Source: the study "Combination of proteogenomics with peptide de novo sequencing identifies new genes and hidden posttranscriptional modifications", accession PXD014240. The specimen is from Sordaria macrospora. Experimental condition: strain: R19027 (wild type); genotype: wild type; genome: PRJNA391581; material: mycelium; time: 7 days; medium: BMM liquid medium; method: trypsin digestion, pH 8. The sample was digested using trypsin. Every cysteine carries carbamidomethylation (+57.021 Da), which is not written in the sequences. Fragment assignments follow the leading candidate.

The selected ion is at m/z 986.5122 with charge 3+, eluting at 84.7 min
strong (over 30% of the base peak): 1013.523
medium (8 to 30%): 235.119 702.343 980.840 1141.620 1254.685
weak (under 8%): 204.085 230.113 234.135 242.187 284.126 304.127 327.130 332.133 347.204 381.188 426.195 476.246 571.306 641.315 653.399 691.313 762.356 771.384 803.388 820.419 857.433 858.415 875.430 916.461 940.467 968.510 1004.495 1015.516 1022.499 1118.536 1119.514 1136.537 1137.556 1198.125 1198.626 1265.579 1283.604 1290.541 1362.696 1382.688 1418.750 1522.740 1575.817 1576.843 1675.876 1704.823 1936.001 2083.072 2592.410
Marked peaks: {"y4-NH3++": 230.113, "b2+": 235.119, "LK internal": 242.187, "PDN internal": 327.130, "b3-H2O+": 332.133, "y3+": 347.204, "PDNV internal": 426.195, "y4+": 476.246, "y10++": 571.306, "b7+": 691.313, "y6+": 702.343, "b8+": 762.356, "y7+": 803.388, "b9-H2O+": 857.433, "b9-NH3+": 858.415, "b9+": 875.430, "y8+": 916.461, "y18++": 968.510, "precursor-NH3+++": 980.840, "b10-H2O+": 1004.495, "y9+": 1013.523, "b10+": 1022.499, "b12-H2O+": 1118.536, "b12-NH3+": 1119.514, "b12+": 1136.537, "y10+": 1141.620, "y23++": 1198.125, "y11+": 1254.685, "b13-H2O+": 1265.579, "b13+": 1283.604, "b14+": 1382.688, "b16-H2O+": 1522.740, "y14+": 1575.817, "y18+": 1936.001, "y19+": 2083.072}
Candidate: HPDNVGAALFGGFVGTYLKPLTPEETAR [secure]
Precursor mass error: +2.2 ppm
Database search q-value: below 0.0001
Order not fixed by the main ion series: H1-P2, D3-V5, G6-A7, G15-Y17, P23-E24, T26-R28